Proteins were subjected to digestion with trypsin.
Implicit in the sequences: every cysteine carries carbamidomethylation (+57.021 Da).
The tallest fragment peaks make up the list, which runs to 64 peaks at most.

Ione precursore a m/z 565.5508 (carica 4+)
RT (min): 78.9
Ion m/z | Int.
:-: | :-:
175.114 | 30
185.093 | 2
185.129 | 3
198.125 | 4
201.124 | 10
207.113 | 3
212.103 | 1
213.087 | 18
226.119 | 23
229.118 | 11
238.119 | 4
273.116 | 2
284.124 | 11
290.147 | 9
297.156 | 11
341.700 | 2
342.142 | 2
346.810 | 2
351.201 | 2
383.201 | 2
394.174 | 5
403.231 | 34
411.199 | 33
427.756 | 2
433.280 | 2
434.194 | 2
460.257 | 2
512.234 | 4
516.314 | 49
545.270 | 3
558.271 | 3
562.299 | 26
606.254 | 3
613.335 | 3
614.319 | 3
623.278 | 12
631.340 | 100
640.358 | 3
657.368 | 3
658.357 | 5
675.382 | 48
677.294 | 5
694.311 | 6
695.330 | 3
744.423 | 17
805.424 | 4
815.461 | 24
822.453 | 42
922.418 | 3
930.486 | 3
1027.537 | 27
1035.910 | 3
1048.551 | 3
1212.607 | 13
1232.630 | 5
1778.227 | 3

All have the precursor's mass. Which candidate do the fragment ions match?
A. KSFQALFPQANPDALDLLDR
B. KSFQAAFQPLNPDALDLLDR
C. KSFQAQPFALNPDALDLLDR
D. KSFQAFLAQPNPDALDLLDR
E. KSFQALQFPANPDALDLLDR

A fits best. A count of matched b and y ions gives 14 for A, 10 for B, 10 for C, 11 for D and 12 for E.

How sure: 99%
Peak labels: 290.147 [y2+], 403.231 [y3+], 516.314 [y4+], 631.340 [y5+], 744.423 [y6+], 815.461 [y7+], 930.486 [y8+], 1027.537 [y9+], 1212.607 [y11+], 562.299 [b5+], 675.382 [b6+], 822.453 [b7+], 460.257 [b8++], 1232.630 [b11+], 273.116 [y2-NH3+], 613.335 [y5-H2O+], 614.319 [y5-NH3+], 198.125 [b2-H2O+], 545.270 [b5-NH3+], 657.368 [b6-H2O+], 658.357 [b6-NH3+], 805.424 [b7-NH3+], 185.093 [internal-PD-CO], 185.129 [internal-AL], 201.124 [internal-LD-CO], 212.103 [internal-NP], 213.087 [internal-PD], 226.119 [internal-PQ], 229.118 [internal-LD], 284.124 [internal-PDA], 297.156 [internal-PQA], 411.199 [internal-PQAN], 512.234 [internal-PDALD], 623.278 [internal-PQANPD]